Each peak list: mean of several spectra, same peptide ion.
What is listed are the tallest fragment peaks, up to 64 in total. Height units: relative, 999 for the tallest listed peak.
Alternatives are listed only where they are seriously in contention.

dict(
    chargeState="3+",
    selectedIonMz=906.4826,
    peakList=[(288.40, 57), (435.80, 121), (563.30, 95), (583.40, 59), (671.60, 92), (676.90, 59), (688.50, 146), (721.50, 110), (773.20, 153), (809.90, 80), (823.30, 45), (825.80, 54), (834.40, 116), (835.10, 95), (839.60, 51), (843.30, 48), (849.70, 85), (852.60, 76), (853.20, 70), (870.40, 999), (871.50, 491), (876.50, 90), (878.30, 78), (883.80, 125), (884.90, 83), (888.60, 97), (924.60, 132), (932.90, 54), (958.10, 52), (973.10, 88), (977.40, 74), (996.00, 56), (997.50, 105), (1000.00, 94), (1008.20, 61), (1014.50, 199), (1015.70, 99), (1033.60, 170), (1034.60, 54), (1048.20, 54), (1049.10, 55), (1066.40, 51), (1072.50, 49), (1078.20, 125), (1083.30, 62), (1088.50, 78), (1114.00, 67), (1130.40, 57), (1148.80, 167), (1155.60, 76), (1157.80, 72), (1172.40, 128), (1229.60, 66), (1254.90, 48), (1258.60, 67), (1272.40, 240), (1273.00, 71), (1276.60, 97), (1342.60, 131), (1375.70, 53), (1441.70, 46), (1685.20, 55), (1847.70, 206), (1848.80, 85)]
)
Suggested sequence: YLLALNNLVSAGIVQDYPPLC[Carbamidomethyl]DIR
Match probability: 99%
Formula: C123H197N31O36S; Calculated mass: 2716.4258 Da; Intensity explained: 63%; Order taken from the database: Y1-L5, N6-V9, S10-A11, Q15-D16, P19-L20, C21-I23
Identified fragments: y(7)++ = 435.80, y(4)+ = 563.30, b(6)+ or y(11)++ = 688.50, b(14)++ = 721.50, y(6)+ or y(13)++ = 773.20, b(16)-H2O++ or b(16)-NH3++ = 834.40, y(15)++ = 852.60, y(7)+ = 870.40, y(7)+ iso1 = 871.50, b(17)++ = 924.60, b(18)++ = 973.10, b(9)-NH3+ = 997.50, b(9)+ = 1014.50, y(8)+ = 1033.60, y(8)+ iso1 = 1034.60, y(19)++ = 1072.50, b(20)++ = 1078.20, y(9)-H2O+ = 1130.40, b(11)+ = 1172.40, b(12)+ = 1229.60, y(10)-H2O+ = 1258.60, b(23)++ = 1272.40, y(10)+ = 1276.60, b(13)+ = 1342.60, y(11)+ = 1375.70, b(14)+ = 1441.70, b(17)+ = 1847.70, b(17)+ iso1 = 1848.80

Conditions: Sampled organism(s): Schizosaccharomyces pombe. Fragment ions were generated by CID. Fragment m/z values are accurate only to about 0.5.